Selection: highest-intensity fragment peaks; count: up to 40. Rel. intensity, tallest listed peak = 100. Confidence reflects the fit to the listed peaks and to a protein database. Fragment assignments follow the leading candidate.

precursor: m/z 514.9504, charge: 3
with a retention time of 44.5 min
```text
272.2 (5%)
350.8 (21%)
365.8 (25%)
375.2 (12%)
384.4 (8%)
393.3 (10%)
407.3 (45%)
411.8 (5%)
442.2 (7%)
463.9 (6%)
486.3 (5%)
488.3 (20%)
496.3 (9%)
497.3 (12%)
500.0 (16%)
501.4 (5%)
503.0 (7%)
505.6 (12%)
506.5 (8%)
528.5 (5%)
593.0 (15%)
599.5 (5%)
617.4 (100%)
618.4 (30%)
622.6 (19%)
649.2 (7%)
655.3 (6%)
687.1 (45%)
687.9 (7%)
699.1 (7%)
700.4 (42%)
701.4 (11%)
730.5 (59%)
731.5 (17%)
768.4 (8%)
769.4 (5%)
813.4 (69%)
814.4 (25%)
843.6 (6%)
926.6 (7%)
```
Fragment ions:
617.4 y5
813.4 b6
730.5 y6
687.1 y11^2
407.3 b6^2
700.4 b5
618.4 y5 M+1
365.8 y6^2
814.4 b6 M+1
350.8 b5^2
488.3 y4
622.6 y10^2
731.5 y6 M+1
593.0 b9^2
701.4 b5 M+1
926.6 b7
699.1 b11^2
463.9 b7^2
843.6 y7
272.2 a2
528.5 b8^2
Sequence: [+57.0215]-LERDELIEELVK [0.70]; alternatively LE[+57.0215]RDELIEELVK [0.10]
The peaks do not settle the modification site.
Measured neutral mass: 1541.829 Da

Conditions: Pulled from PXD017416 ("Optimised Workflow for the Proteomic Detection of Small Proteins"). Species: Bacillus subtilis subsp. subtilis str. 168. Conditions of this sample: strain: 168 trp+; material: cells (intracellular proteins); extract: Lys-C digest; method: LTQ Orbitrap Elite, CID. Fragmentation type: CID. MS2 resolution: low (0.5 m/z tolerance).